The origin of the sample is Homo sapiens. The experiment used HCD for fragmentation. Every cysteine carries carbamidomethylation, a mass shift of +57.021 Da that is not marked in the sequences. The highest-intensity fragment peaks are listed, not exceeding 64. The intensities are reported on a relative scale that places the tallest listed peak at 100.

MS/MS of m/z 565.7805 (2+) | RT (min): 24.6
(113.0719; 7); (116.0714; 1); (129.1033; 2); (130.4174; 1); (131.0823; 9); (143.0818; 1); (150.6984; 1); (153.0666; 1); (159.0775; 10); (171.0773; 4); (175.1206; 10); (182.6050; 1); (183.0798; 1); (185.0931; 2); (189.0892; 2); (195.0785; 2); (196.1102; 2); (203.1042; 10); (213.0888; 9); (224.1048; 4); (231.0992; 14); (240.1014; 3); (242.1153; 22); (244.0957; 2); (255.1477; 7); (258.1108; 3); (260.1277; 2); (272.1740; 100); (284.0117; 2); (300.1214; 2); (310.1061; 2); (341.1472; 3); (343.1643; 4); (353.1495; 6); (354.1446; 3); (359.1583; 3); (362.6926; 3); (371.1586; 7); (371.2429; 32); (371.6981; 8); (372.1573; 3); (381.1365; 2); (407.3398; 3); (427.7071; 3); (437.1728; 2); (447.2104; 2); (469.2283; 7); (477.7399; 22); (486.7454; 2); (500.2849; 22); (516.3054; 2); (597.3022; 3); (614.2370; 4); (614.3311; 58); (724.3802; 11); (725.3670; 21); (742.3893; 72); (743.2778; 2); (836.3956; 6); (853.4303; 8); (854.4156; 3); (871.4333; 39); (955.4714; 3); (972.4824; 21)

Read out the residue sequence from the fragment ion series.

The precursor ion at m/z 565.7805 carries charge 2+, so its neutral mass is 1129.546 Da.

y series, reading in from the C-terminus, initial value water plus a proton (19.018):
y1 175.1206: +156.1028 = R
y2 272.1740: +97.0534 = P
y3 371.2429: +99.0689 = V
y4 500.2849: +129.0420 = E
y5 614.3311: +114.0462 = N
y6 742.3893: +128.0582 = Q
y7 871.4333: +129.0440 = E
y8 972.4824: +101.0491 = T
The whole peptide (MH+) lies 158.07 above the last y ion, matching a gap that may be A + S, or G + T (this step gives no order)

Reading from the N-terminal end, the b series starts at a proton (1.007):
b2 159.0775: +158.0702 = a gap that may be A + S, or G + T (this step gives no order)
b3 260.1277: +101.0502 = T

These steps get as far as <gap 158.0702>TEQNEVPR, leaving the gaps open.

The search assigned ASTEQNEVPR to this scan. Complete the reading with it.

158.0702: AS, 158.069 by calculation
Its calculated mass is 1129.536 Da, and the precursor gives 1129.546.

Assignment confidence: 0.99
Assigned peaks: y1 (175.1206); y2 (272.1740); y3 (371.2429); y4 (500.2849); y5 (614.3311); y6 (742.3893); y6^2 (371.6981); y7 (871.4333); y8 (972.4824); y8^2 (486.7454); b2 (159.0775); b3 (260.1277); y2-NH3 (255.1477); y5-NH3 (597.3022); y6-H2O (724.3802); y6-NH3 (725.3670); y6-H2O^2 (362.6926); y7-H2O (853.4303); y7-NH3^2 (427.7071); y8-H2O^2 (477.7399); b3-H2O (242.1153); b4-H2O (371.1586); a2 (131.0823); internal-ST-H2O (171.0773); internal-ST (189.0892); internal-TE-CO (203.1042); internal-TE-H2O (213.0888); internal-TE (231.0992); internal-EQ-H2O (240.1014); internal-NE (244.0957); internal-EQ (258.1108); internal-TEQ-H2O (341.1472); internal-NEV (343.1643); internal-EQN-H2O (354.1446); internal-TEQ (359.1583); internal-EQN (372.1573)